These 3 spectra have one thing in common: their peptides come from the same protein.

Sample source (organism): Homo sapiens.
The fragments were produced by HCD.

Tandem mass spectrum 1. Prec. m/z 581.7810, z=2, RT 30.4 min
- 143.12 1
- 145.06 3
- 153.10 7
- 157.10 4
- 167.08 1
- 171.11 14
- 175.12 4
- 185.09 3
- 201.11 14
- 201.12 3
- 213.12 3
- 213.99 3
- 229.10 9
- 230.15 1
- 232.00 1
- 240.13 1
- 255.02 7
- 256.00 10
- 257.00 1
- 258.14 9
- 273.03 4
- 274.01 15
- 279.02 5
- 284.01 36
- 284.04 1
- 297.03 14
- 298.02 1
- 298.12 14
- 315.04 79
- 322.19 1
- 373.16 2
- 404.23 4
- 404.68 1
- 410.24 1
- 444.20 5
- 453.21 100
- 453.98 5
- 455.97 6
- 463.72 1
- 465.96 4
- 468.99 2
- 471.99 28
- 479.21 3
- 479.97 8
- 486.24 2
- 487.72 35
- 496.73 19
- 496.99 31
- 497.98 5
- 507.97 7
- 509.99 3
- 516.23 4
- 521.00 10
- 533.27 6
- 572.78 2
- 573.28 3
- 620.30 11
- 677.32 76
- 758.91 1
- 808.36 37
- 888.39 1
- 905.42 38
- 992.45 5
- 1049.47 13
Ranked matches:
1) LGSPMGSEQTR (confidence 0.99)
Explained peaks: y1 (175.12), y3 (404.23), y4 (533.27), y5 (620.30), y6 (677.32), y7 (808.36), y7²⁺ (404.68), y8 (905.42), y8²⁺ (453.21), y9 (992.45), y9²⁺ (496.73), y10 (1049.47), b2 (171.11), b3 (258.14), b5 (486.24), y8-NH3 (888.39), y8-H2O²⁺ (444.20), y9-H2O²⁺ (487.72), b2-H2O (153.10), b3-H2O (240.13), a2 (143.12), a3 (230.15), int(GS) (145.06), int(SP-CO) (157.10), int(SP-H2O) (167.08), int(SP) (185.09), int(PM-CO) (201.11), int(PM) (229.10), int(GSPM) (373.16)

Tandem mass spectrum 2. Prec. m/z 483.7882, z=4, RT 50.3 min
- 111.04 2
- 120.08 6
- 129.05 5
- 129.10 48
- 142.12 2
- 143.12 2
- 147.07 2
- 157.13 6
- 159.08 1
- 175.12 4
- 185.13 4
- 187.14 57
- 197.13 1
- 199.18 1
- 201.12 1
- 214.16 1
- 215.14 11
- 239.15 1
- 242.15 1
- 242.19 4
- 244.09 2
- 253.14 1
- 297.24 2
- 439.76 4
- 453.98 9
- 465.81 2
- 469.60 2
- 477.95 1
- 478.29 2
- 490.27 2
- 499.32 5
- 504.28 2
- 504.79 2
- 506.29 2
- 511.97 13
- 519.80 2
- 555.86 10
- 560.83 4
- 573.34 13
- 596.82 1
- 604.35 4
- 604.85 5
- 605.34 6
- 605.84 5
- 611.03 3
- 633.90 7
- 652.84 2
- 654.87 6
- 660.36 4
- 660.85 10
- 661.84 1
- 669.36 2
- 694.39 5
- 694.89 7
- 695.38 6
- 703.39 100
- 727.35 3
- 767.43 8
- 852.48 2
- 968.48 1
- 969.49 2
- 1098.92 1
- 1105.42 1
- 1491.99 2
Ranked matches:
1) TLALKPTSLELFRTKVN(deam) (confidence 0.90)
Explained peaks: y7²⁺ (439.76), y8²⁺ (504.28), y9²⁺ (560.83), y10²⁺ (604.35), y11²⁺ (654.87), y12²⁺ (703.39), y13²⁺ (767.43), y13³⁺ (511.97), y15³⁺ (573.34), y16³⁺ (611.03), b2 (215.14), y12-H2O²⁺ (694.39), y12-NH3²⁺ (694.89), b2-H2O (197.13), a2 (187.14), int(LA-CO) (157.13), int(LA) (185.13), int(SL) (201.12), int(LK) (242.19), imm F (120.08), y10²⁺+i (604.85), y10²⁺+2i (605.34)

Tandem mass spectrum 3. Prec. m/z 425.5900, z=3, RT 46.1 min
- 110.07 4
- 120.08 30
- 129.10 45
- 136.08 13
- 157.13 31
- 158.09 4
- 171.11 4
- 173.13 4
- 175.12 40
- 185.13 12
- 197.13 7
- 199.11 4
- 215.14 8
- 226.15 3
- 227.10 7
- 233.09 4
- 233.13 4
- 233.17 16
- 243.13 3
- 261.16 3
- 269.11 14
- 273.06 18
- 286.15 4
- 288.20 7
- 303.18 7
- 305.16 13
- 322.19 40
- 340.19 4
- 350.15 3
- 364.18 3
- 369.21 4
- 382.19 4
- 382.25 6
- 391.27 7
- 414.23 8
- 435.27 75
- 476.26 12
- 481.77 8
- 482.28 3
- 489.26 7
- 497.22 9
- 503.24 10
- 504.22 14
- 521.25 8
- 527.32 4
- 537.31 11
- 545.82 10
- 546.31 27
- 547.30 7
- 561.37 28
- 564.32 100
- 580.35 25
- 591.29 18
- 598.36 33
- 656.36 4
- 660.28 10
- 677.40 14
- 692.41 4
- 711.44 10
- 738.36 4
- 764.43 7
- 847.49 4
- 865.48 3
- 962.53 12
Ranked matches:
1) ALKPTSLELFR (confidence 0.99)
Explained peaks: y1 (175.12), y2 (322.19), y3 (435.27), y4 (564.32), y5 (677.40), y6 (764.43), y7 (865.48), y8 (962.53), y8²⁺ (481.77), y9²⁺ (545.82), b2 (185.13), b6 (598.36), b7 (711.44), y1-NH3 (158.09), y2-NH3 (305.16), y4-H2O (546.31), y9-NH3²⁺ (537.31), b4-NH3²⁺ (197.13), b6-H2O (580.35), a2 (157.13), int(PT-CO) (171.11), int(PT) (199.11), int(LE-CO) (215.14), int(KP) (226.15), int(LF-CO) (233.17), int(LE) (243.13), int(LF) (261.16), int(KPTS) (414.23), imm F (120.08)

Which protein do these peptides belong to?
Engulfment and cell motility protein 3 (ELMO3, Q96BJ8).

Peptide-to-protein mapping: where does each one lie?
TLALKPTSLELFRTKVN (478-494), ALKPTSLELFR (480-490), LGSPMGSEQTR (662-672).

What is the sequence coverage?
The protein has 720 residues and they cover 28 of them (4%).